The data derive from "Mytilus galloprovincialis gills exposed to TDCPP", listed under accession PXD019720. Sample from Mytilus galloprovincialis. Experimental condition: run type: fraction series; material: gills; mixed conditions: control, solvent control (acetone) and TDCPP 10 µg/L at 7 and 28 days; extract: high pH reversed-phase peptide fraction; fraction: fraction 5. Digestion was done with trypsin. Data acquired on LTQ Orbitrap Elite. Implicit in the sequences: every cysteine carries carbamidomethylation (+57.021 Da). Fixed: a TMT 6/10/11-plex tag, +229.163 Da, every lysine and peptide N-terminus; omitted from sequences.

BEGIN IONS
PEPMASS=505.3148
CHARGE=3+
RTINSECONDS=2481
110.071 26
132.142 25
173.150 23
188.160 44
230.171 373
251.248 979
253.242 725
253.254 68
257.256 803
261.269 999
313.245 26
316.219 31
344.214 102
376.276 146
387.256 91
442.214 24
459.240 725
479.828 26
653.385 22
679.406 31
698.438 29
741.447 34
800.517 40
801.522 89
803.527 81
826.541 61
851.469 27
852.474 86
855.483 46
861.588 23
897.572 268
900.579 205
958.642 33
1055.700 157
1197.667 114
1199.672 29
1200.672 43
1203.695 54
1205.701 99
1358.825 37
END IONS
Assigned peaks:
230.171  whole tag
316.219  a1
344.214  b1
376.276  y1
442.214  b2-NH3
459.240  b2
479.828  y5++
861.588  y4
958.642  y5
1055.700  y6
Best candidate: NDPPKGAK (prob. 0.99)
Mods: only the fixed ones; Molecular formula: C59[13C]12H119N14[15N]3O18; Calculated mass: 1512.9233 Da; Error: -0.5 ppm; Cleavages seen: 5 of 7; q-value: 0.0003